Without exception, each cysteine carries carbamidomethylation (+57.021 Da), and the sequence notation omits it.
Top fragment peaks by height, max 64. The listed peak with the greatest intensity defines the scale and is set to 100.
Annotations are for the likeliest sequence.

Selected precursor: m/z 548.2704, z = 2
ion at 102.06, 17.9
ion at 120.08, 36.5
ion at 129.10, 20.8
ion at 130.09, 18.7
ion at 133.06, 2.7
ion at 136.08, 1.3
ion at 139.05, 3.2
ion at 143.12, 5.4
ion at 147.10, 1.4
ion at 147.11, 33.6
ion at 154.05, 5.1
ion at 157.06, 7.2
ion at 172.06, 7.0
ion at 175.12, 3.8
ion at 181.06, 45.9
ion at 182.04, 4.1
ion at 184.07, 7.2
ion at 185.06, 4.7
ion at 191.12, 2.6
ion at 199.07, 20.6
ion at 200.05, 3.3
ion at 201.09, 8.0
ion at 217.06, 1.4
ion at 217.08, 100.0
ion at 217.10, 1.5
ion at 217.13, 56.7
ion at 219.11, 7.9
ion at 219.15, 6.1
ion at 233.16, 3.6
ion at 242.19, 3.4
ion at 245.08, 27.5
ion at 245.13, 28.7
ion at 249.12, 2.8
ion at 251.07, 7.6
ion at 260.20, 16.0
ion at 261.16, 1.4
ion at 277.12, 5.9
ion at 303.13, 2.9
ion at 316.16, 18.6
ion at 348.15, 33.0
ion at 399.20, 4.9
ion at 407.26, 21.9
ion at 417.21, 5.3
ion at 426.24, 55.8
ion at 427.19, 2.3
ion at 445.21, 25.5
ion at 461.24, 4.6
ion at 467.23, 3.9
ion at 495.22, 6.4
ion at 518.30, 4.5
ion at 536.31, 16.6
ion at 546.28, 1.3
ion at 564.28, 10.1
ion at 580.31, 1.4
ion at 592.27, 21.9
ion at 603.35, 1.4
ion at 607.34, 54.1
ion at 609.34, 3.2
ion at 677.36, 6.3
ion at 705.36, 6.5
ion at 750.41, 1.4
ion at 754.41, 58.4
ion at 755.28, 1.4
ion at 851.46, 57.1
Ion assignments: 147.11 is y1 +K, 260.20 is y2 +L, 407.26 is y3 +F, 536.31 is y4 +E, 607.34 is y5 +A, 754.41 is y6 +F, 851.46 is y7 +P, 426.24 is y7++, 245.08 is b2 +DE, 129.10 is y1-H2O, 130.09 is y1-NH3, 242.19 is y2-H2O, 518.30 is y4-H2O, 217.08 is a2, 191.12 is internal-FA-CO, 201.09 is internal-AE, 217.13 is internal-PF-CO, 219.11 is internal-FA, 233.16 is internal-FL-CO, 245.13 is internal-PF, 249.12 is internal-EF-CO, 261.16 is internal-FL, 277.12 is internal-EF, 316.16 is internal-PFA, 348.15 is internal-FAE, 445.21 is internal-EPFA, 461.24 is internal-AEFL, 495.22 is internal-FAEF, 592.27 is internal-PFAEF, 705.36 is internal-PFAEFL, 102.06 is imm E, 120.08 is imm F
Putative peptide: DEPFAEFLK (prob. 99%)
Calculated mass: 1094.5284 Da
Explained intensity: 81%
Bond coverage: 7 of 8
Protein: Uncharacterized protein (D9Q98_010375, A0A9D4YYG7)
Position in protein: 67-75
Observed mass: 1094.526 Da
Residues the ladder does not order: D1-E2

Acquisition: Sample origin: Chlorella vulgaris. The study compares protein extraction from the green alga Chlorella vulgaris by classical microwave treatment and by a self-developed spark discharge (plasma), and looks at protein modifications to judge which method is gentler. Proteins were recovered from the supernatant and the pellet, processed either directly after treatment or after 2 h incubation on ice. Recorded for this sample: material: whole cells; treatment: spark discharge; extract: pellet; time: directly processed. The proteins underwent trypsin digestion. Instrument = Q Exactive; fragmentation = HCD.